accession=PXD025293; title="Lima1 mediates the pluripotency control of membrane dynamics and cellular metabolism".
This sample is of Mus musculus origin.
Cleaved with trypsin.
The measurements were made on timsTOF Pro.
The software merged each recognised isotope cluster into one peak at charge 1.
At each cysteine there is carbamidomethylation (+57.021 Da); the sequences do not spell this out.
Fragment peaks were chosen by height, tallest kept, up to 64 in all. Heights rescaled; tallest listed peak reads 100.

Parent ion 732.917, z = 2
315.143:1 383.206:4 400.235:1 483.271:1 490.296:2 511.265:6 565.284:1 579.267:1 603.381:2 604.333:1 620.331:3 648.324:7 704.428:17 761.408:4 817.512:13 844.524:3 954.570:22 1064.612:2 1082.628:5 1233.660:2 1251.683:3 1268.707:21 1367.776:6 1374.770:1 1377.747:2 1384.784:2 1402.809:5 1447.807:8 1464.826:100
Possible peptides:
1. PVWQHITLTTLR (0.99)
Mods: none | Formula: C68H109N19O17 | Cleavages seen: 8 of 11 | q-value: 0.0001 | Organism: Mus musculus | Neutral mass: 1463.819 Da | Termini: one end was not made by the enzyme | Order not shown by the fragments: T9-R12
Fragment assignments:
315.143 1 internal WQ
383.206 4 b3
400.235 1 ?
483.271 1 a4
490.296 2 y4
511.265 6 b4
565.284 1 internal WQHI
579.267 1 ?
603.381 2 y5
604.333 1 ?
620.331 3 a5
648.324 7 b5
704.428 17 y6
761.408 4 b6
817.512 13 y7
844.524 3 ?
954.570 22 y8
1064.612 2 y9-18
1082.628 5 y9
1233.660 2 ?
1251.683 3 y10-17
1268.707 21 y10
1367.776 6 y11
1374.770 1 ?
1377.747 2 ?
1384.784 2 ?
1402.809 5 ?
1447.807 8 ?
1464.826 100 precursor